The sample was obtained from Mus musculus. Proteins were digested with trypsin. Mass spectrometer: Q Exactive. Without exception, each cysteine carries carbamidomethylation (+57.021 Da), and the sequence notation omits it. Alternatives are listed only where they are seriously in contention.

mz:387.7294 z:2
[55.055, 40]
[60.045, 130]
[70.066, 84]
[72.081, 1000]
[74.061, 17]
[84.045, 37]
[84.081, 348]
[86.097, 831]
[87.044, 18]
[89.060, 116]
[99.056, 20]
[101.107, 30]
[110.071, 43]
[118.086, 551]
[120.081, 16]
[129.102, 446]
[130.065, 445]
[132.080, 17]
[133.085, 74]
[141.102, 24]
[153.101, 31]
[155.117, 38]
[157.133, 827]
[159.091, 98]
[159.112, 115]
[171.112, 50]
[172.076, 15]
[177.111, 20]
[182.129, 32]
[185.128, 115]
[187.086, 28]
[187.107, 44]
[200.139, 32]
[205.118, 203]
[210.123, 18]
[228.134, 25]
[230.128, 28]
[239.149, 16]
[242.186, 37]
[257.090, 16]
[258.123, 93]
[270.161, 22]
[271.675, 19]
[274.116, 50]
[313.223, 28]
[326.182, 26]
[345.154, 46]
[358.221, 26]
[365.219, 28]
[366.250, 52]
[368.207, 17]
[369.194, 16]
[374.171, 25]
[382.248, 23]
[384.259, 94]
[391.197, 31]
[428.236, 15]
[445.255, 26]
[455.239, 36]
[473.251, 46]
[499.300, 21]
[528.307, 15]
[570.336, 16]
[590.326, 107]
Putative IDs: {"ALKAWSV": "95%"}
Modified residues: none
Elemental formula: C37H59N9O9
Protein match: Albumin (ALB, P02769)
Position in protein: 233-239
Taxon: Bos taurus
Cleavage: one end was not made by the enzyme
Explained peaks:
S immonium 60.045
V immonium 72.081
K-17 immonium 84.081
L/I immonium 86.097
K immonium 101.107
y1 118.086
a2 157.133
W immonium 159.091
b2 185.128
y2-18 187.107
KA internal 200.139
y2 205.118
AW-28 internal 230.128
LK internal 242.186
AW internal 258.123
WS internal 274.116
b3 313.223
AWS internal 345.154
b4-18 366.250
b4 384.259
y3 391.197
KAWS internal 473.251
LKAW internal 499.300
b5 570.336
y5 590.326